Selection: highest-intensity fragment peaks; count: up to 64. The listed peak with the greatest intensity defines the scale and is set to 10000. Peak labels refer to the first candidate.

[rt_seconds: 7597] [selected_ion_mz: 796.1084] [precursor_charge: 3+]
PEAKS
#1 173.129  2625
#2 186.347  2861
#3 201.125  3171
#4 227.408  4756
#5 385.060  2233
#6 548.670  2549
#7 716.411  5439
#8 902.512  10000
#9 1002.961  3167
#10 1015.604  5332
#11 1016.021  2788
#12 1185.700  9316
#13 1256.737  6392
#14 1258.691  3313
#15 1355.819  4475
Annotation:
716.411 → y6
902.512 → y8 +SV
1015.604 → y9 +L
1185.700 → y11 +GL
1256.737 → y12 +A
1355.819 → y13 +V
201.125 → b2 +IS
173.129 → a2
Leading candidate: ISGEMLESALVAGLLSVGIHVYK
Certainty: 90%
PTMs: none
Molecular formula: C108H180N26O32S
Theoretical neutral mass: 2385.2978 Da
Matched intensity: 68%
Cleavages seen: 7 of 22
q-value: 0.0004
Source protein: Phosphoglucosamine mutase (glmM, Q04JI8)
Location: 52-74
Species: Streptococcus pneumoniae

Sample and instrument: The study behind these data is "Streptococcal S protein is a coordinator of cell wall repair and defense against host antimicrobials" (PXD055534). Taxonomy: Streptococcus pneumoniae D39. Recorded for this sample: strain: D39; material: cell lysate; medium: C+Y medium; time: exponential phase (OD600 0.2); extract: GFP-Trap pull-down. Proteolysis: trypsin. Recorded on Orbitrap Exploris 480.